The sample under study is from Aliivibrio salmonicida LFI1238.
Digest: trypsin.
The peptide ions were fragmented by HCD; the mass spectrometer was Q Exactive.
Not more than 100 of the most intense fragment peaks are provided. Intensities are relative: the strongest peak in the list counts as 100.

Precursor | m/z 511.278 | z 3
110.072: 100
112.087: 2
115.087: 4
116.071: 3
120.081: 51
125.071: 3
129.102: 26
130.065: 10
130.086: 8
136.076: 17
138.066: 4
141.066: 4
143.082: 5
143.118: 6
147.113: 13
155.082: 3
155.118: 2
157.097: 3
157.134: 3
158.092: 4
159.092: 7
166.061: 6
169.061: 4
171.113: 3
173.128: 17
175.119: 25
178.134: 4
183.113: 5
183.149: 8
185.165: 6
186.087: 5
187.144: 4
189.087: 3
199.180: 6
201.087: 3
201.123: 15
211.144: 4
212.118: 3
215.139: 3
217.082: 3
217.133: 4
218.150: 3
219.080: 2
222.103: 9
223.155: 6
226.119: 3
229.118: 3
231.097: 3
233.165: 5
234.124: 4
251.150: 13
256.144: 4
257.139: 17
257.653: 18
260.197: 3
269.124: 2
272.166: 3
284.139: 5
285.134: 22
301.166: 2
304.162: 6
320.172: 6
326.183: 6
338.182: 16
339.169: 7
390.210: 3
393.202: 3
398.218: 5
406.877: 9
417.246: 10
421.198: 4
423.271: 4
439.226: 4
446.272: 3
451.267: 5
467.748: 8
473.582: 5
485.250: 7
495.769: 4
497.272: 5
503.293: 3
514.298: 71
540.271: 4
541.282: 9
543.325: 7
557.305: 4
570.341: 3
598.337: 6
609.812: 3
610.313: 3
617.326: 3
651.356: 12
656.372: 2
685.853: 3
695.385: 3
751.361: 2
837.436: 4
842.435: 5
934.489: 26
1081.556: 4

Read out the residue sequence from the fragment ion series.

A precursor at m/z 511.278 with charge 3+ means a neutral mass of 1530.812 Da.

y ions in order from the C-terminus, measured from water plus a proton (19.018):
y1 175.119: +156.101 = R
y2 304.162: +129.043 = E
y3 417.246: +113.084 = L/I
y4 514.298: +97.052 = P
y5 651.356: +137.058 = H
y6 837.436: +186.080 = W
y7 934.489: +97.053 = P
y8 1081.556: +147.067 = F
Delta (MH+ - last y): 450.26 = an unassigned stretch

Start at 1.007 (a proton) and follow the b series from the N-terminus:
b2 201.123: +200.116 = possibly L/I + S, or T + V
b4 451.267: +250.144 = possibly H + L/I
b5 598.337: +147.070 = F
b6 695.385: +97.048 = P

These steps get as far as [200.116 Da][250.144 Da]FPWHPLER, leaving the gaps open. I and L are not distinguished.

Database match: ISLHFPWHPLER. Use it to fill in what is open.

IS accounts for the 200.116 gap (calc. 200.116).
LH accounts for the 250.144 gap (calc. 250.143).
Whole peptide: calculated 1530.810 Da, measured 1530.812.

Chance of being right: 99%
Fragment annotation:
imm H	110.072
imm R-NH3	112.087
imm F	120.081
y1-NH3+	158.092
imm W	159.092
a2+	173.128
y1+	175.119
b2-H2O+	183.113
PL-CO internal	183.149
b2+	201.123
PL internal	211.144
b4-H2O++	217.133
LH-CO internal	223.155
LH internal	251.150
PW-CO internal	256.144
HF-CO internal	257.139
y4++	257.653
PW internal	284.139
HF internal	285.134
y2+	304.162
SLH-H2O internal	320.172
y5++	326.183
SLH internal	338.182
LHF internal	398.218
y9+++	406.877
y3+	417.246
PWH internal	421.198
a4+	423.271
b4+	451.267
y7++	467.748
y11+++	473.582
SLHF internal	485.250
y4-NH3+	497.272
y4+	514.298
y8++	541.282
a5+	570.341
b5+	598.337
y9++	609.812
y9++ isotope	610.313
y5+	651.356
b6+	695.385
y6+	837.436
y7+	934.489
y8+	1081.556
Likely interfering peptide: TRDALVADFPGLTR, 3+, precursor 511.28. Ions: y4+ 446.272, y5+ 543.325, b5+ 557.305, b6+ 656.372, b8+ 842.435